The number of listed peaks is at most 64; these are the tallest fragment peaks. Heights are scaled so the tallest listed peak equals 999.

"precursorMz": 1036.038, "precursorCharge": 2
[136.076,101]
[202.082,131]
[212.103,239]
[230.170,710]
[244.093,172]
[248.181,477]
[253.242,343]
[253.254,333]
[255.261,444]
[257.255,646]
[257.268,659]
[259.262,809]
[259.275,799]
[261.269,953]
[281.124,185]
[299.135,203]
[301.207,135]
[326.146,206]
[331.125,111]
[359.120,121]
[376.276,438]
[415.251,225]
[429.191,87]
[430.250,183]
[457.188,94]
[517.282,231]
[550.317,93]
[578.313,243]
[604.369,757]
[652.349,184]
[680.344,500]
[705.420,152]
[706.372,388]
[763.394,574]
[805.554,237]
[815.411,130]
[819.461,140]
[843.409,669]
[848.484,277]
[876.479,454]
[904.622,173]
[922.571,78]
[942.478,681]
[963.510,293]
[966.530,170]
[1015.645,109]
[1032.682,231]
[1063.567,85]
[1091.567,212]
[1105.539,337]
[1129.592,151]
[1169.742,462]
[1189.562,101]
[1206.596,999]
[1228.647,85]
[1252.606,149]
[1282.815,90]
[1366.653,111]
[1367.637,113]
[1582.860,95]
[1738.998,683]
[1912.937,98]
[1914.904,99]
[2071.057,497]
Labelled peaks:
376.276	y1
604.369	y3
705.420	y4
819.461	y5
966.530	y6
1129.592	y7
301.207	b1
430.250	b2
517.282	b3
680.344	b4
843.409	b5
942.478	b6
1105.539	b7
1252.606	b8
1366.653	b9
652.349	a4
815.411	a5
2071.057	precursor
136.076	imm(Y)
230.170	tag ion
First choice: [TMT6plex]-AESYYVYFNTPMK[TMT6plex]
Posterior probability: 0.99
Not ruled out: none
Mods: a TMT 6/10/11-plex tag on the N-terminus and a TMT 6/10/11-plex tag on K13
Molecular formula: C92[13C]8H145N17[15N]2O26S
Theoretical neutral mass: 2070.0538 Da
Share of listed intensity explained: 32%
Bond coverage: 11 of 12
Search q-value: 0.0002
Source protein: Uncharacterized protein (MGAL_10B022346, A0A8B6ETT5)
Order not fixed by the main ion series: P11-M12

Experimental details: Taxon: Mytilus galloprovincialis. The sample: material: oocytes; multiplexed conditions: seawater control, DMSO 1.5 M, ethylene glycol 1.5 M, each cryoprotectant with flash freezing or monitored slow freezing; fraction: 6. Enzymatic digestion was performed using trypsin. Spectrometer: LTQ Orbitrap Elite.